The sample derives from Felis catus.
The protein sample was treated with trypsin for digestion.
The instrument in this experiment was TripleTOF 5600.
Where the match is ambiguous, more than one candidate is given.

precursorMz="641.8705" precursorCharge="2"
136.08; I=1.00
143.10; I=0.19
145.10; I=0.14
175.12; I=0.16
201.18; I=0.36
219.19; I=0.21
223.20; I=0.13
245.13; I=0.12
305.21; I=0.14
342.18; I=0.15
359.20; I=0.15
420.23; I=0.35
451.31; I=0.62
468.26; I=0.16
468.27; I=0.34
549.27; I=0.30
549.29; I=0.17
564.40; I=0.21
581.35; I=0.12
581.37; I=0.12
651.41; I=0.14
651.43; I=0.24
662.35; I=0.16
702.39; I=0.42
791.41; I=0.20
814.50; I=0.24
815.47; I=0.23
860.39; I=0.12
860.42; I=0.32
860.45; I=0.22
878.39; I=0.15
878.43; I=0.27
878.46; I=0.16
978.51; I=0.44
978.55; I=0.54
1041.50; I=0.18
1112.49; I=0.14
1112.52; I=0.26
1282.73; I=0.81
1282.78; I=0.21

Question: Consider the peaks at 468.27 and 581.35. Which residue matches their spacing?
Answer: The residue mass of leucine or isoleucine (L/I) is 113.08, which matches the gap of 113.08.

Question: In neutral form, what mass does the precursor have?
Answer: 1281.726 Da, found by subtracting 1.00728 from the m/z and multiplying the difference by 2.

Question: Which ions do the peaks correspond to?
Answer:
| m/z | ion |
|---|---|
| 175.12 | y1 |
| 359.20 | y3 |
| 702.39 | y6 |
| 815.47 | y7 |
| 468.27 | b1 |
| 581.35 | b2 |
| 342.18 | y3-NH3 |
| 136.08 | Y immonium |
| 305.21 | tag ion |

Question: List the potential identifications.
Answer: (itraq8)-YLPFVPSR
Match probability: 98%